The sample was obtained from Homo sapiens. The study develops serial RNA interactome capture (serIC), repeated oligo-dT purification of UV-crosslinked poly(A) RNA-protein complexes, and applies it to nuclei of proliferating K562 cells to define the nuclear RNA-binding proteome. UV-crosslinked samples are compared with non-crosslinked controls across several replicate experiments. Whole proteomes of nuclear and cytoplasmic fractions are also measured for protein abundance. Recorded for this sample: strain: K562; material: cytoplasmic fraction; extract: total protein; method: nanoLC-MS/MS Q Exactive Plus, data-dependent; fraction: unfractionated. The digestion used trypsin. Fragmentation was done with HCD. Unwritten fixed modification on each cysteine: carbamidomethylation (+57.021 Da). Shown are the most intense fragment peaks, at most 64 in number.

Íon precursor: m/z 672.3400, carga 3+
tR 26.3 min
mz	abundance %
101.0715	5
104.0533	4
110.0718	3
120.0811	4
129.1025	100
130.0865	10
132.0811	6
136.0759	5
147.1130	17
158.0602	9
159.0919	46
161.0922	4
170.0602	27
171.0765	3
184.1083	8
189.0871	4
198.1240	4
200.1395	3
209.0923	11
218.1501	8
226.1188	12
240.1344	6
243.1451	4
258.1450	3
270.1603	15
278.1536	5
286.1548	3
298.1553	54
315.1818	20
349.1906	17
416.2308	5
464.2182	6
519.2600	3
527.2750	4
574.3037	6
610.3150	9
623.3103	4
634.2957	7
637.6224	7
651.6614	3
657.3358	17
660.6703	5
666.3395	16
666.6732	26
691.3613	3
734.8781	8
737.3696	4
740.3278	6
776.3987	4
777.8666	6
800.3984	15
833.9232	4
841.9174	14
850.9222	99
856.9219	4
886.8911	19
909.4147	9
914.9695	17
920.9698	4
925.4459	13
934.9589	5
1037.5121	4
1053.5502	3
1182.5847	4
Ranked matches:
#1 WKTMSAKEKGKFEDMAK, confident, 99%
Modifications: none
Precursor mass error: -1.7 ppm
Share of listed intensity explained: 71%
Neutral mass: 2013.998 Da
Order not shown by the fragments: A6-K7, F12-E13
Peak annotations:
129.1025 → y1-H2O
850.9222 → y15++
298.1553 → b2-NH3
159.0919 → imm(W)
666.6732 → prec-NH3+++
315.1818 → b2
147.1130 → y1
914.9695 → y16++
349.1906 → y3
666.3395 → prec-H2O+++
800.3984 → y14++
841.9174 → y15-H2O++
925.4459 → y8
130.0865 → y1-NH3
610.3150 → y16+++
218.1501 → y2
734.8781 → y13++
740.3278 → y6
240.1344 → internal KE-H2O
574.3037 → b10++
464.2182 → y4
416.2308 → b3
934.9589 → b16++
104.0533 → imm(M)
120.0811 → imm(F)
776.3987 → b13++
833.9232 → b14++
527.2750 → y9++
1182.5847 → y10
200.1395 → y2-H2O
1053.5502 → y9
691.3613 → y12++
258.1450 → internal KE